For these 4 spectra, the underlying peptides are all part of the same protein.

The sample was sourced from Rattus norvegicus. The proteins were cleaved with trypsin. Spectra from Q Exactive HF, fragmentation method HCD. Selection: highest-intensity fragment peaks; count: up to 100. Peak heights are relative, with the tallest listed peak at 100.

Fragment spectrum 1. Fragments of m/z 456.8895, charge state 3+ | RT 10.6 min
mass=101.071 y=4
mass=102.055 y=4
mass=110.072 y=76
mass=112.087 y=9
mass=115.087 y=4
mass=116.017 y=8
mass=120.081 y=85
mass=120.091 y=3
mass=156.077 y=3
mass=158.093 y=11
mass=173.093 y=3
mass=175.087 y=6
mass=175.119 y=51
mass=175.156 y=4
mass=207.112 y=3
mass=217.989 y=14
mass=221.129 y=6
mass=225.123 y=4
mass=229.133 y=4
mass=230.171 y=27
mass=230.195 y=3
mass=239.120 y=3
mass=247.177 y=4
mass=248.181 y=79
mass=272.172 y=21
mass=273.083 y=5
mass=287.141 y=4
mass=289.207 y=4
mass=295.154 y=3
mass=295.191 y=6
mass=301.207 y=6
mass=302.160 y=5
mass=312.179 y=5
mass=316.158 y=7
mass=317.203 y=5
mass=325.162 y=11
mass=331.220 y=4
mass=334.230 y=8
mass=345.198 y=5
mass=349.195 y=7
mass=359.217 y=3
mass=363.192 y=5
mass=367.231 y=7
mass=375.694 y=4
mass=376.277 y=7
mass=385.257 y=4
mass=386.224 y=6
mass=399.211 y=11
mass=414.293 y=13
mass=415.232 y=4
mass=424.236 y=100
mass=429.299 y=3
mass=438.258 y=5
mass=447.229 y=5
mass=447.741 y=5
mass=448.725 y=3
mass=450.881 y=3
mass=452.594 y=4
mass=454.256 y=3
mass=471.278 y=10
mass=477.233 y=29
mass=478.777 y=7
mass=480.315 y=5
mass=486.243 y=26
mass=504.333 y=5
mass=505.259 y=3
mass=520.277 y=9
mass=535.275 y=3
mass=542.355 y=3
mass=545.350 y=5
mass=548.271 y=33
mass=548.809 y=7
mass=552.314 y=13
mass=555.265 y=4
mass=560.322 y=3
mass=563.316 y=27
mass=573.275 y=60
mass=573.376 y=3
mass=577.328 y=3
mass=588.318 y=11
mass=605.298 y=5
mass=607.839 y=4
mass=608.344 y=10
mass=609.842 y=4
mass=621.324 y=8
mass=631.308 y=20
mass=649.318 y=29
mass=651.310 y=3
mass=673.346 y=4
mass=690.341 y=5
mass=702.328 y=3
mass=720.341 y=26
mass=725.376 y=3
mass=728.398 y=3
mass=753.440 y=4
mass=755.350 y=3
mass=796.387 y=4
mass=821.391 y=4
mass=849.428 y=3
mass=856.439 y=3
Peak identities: 175.119 is y1+ +R, 312.179 is y2+ +H, 399.211 is y3+ +S, 486.243 is y4+ +S, 573.275 is y5+ +S, 287.141 is y5++, 720.341 is y6+ +F, 821.391 is y7+ +T, 317.203 is b1+ +[TMT6plex]-S, 477.233 is b2+ +C[Carbamidomethyl], 548.271 is b3+ +A, 649.318 is b4+ +T, 796.387 is b5+ +F, 158.093 is y1-NH3+, 295.154 is y2-NH3+, 555.265 is y5-H2O+, 702.328 is y6-H2O+, 631.308 is b4-H2O+, 289.207 is a1+, 520.277 is a3+, 621.324 is a4+, 173.093 is int(AT), 110.072 is H immonium, 112.087 is R-NH3 immonium, 120.081 is F immonium, 230.171 is intact tag
Candidate sequences:
1. [TMT6plex]-SC[Carbamidomethyl]ATFSSSHR (99%)

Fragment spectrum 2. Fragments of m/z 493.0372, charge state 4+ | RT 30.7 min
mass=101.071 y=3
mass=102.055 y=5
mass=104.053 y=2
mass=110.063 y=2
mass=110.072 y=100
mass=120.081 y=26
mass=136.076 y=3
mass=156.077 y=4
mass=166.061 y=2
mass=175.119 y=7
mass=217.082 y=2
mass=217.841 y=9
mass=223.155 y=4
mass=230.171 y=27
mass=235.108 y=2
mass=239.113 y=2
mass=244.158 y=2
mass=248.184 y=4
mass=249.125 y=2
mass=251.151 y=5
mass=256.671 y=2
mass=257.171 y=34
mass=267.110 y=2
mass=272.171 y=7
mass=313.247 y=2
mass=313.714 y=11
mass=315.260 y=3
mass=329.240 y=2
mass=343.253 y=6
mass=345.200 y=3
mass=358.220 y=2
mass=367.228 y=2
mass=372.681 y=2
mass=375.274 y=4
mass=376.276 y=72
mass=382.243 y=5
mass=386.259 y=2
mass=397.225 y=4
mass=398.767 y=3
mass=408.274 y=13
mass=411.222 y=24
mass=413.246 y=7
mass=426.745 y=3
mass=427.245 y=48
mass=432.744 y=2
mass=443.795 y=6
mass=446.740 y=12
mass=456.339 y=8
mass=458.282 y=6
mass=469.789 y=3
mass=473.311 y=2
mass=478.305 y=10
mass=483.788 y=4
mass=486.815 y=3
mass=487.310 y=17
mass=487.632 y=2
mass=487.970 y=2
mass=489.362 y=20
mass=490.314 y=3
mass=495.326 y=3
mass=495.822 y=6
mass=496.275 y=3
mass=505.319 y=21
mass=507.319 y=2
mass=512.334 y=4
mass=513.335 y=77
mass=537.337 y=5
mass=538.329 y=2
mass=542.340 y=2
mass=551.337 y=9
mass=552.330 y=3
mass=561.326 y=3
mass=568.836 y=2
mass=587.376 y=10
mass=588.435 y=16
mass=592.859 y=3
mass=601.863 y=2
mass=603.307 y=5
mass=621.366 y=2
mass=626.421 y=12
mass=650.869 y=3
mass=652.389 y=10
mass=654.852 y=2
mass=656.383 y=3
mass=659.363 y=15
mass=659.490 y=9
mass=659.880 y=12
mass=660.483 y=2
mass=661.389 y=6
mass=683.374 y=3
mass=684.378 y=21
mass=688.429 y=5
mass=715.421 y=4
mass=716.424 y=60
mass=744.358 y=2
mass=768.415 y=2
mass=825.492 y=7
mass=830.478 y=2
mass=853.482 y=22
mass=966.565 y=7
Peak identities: 376.276 is y1+ +K[TMT6plex], 505.319 is y2+ +E, 652.389 is y3+ +F, 408.274 is b3++ +[TMT6plex]-K[TMT6plex]ID, 443.795 is b4++ +A, 487.310 is b5++ +S, 551.337 is b6++ +Q, 601.863 is b7++ +T, 244.158 is y2-H2O++, 478.305 is b5-H2O++, 542.340 is b6-H2O++, 592.859 is b7-H2O++, 650.869 is b8-NH3++, 101.071 is Q immonium, 102.055 is E immonium, 120.081 is F immonium, 230.171 is intact tag
Candidate sequences:
1. [TMT6plex]-K[TMT6plex]IDASQTDFEK[TMT6plex] (99%)
Likely co-fragmented peptide: [TMT6plex]-ILMEHIHK[TMT6plex]/3 at m/z 493.64, with 456.339 is b2+, 513.335 is y2+, 587.376 is b3+, 626.421 is y3+, 716.424 is b4+, 853.482 is b5+, 966.565 is b6+

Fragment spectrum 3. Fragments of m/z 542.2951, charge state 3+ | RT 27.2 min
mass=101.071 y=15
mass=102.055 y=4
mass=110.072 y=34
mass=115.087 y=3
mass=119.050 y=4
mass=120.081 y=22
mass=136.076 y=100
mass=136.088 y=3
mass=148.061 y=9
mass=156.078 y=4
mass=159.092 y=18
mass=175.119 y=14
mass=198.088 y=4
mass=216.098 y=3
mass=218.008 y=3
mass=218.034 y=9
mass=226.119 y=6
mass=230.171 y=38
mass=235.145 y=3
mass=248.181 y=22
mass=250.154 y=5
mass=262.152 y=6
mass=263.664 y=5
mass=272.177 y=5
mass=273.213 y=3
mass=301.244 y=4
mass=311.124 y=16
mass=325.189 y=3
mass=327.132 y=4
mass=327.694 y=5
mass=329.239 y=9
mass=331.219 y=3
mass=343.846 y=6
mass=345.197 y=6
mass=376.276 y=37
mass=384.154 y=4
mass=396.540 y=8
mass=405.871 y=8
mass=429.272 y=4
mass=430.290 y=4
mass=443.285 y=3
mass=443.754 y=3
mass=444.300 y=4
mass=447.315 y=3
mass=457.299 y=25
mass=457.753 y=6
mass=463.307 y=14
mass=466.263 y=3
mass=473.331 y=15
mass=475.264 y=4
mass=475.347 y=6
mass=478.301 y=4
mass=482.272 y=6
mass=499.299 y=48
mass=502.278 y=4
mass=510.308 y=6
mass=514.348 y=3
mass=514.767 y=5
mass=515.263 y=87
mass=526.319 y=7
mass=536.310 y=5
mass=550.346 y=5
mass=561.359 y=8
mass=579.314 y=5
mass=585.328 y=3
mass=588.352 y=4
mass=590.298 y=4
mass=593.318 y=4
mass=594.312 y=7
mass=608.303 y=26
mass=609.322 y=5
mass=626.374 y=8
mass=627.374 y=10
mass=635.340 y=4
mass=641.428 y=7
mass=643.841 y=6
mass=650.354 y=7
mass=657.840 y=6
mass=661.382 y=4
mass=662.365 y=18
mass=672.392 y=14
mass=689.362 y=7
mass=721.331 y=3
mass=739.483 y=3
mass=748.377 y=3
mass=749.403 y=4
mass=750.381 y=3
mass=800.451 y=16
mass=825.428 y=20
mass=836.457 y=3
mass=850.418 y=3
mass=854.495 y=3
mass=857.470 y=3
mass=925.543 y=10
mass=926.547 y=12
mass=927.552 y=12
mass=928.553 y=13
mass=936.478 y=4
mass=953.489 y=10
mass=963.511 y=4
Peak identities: 175.119 is y1+ +R, 499.299 is y4+ +PQV, 250.154 is y4++, 662.365 is y5+ +Y, 825.428 is y6+ +Y, 953.489 is y7+ +Q, 329.239 is b1+ +[TMT6plex]-V, 457.299 is b2+ +Q, 672.392 is b4+ +SQ, 800.451 is b5+ +Q, 963.511 is b6+ +Y, 482.272 is y4-NH3+, 526.319 is b3-H2O+, 301.244 is a1+, 325.189 is int(PQV), 101.071 is Q immonium, 136.076 is Y immonium, 230.171 is intact tag
Candidate sequences:
1. [TMT6plex]-VQSQQYYPQVR (99%)

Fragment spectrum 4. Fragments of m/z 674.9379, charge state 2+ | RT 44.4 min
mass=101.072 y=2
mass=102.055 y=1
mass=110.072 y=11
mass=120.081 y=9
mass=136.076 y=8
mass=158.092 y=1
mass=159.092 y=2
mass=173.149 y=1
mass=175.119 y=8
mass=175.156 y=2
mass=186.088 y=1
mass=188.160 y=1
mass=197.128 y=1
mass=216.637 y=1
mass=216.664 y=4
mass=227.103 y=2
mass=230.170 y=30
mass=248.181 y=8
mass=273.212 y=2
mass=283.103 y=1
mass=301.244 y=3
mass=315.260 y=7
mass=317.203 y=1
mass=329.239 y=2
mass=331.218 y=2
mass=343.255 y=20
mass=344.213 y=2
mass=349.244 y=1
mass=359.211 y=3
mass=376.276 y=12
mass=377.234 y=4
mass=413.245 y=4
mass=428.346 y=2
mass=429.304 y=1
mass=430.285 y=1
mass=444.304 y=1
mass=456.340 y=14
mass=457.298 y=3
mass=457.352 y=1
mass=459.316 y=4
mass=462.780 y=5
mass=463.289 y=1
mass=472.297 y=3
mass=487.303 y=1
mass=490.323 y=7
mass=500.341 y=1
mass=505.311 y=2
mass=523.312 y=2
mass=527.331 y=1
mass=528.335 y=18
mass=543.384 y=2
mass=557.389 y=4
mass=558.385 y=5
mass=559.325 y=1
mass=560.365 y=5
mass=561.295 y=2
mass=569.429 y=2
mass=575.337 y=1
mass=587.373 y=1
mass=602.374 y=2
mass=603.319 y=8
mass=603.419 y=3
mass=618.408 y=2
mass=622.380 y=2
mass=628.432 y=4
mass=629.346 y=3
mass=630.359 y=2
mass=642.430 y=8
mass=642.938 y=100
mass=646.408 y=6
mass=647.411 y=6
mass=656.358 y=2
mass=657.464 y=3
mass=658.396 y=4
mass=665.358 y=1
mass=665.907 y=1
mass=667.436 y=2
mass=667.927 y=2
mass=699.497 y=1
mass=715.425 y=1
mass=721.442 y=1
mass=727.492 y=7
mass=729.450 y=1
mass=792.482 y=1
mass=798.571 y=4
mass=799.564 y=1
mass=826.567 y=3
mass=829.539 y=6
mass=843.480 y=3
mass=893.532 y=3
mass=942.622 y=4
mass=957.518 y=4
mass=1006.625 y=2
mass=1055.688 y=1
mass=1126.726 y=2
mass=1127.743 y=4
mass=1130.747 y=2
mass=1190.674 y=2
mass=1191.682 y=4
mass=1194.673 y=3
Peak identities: 376.276 is y1+ +K[TMT6plex], 523.312 is y2+ +M[Oxidation], 622.380 is y3+ +V, 721.442 is y4+ +V, 792.482 is y5+ +A, 893.532 is y6+ +T, 1006.625 is y7+ +I, 343.255 is b1+ +[TMT6plex]-L, 456.340 is b2+ +I, 557.389 is b3+ +T, 628.432 is b4+ +A, 727.492 is b5+ +V, 826.567 is b6+ +V, 459.316 is y2-CH4SO+, 558.385 is y3-CH4SO+, 829.539 is y6-CH4SO+, 942.622 is y7-CH4SO+, 315.260 is a1+, 428.346 is a2+, 699.497 is a5+, 798.571 is a6+, 642.938 is precursor-CH4SO++, 230.170 is intact tag
Candidate sequences:
1. [TMT6plex]-LITAVVM[Oxidation]K[TMT6plex] (99%)

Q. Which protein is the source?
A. Protein transport protein Sec31A (Sec31a, Q9Z2Q1).

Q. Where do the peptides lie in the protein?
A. SCATFSSSHR (59-68), KIDASQTDFEK (460-470), LITAVVMK (628-635), VQSQQYYPQVR (826-836).

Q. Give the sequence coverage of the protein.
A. 40/1249 residues (3%).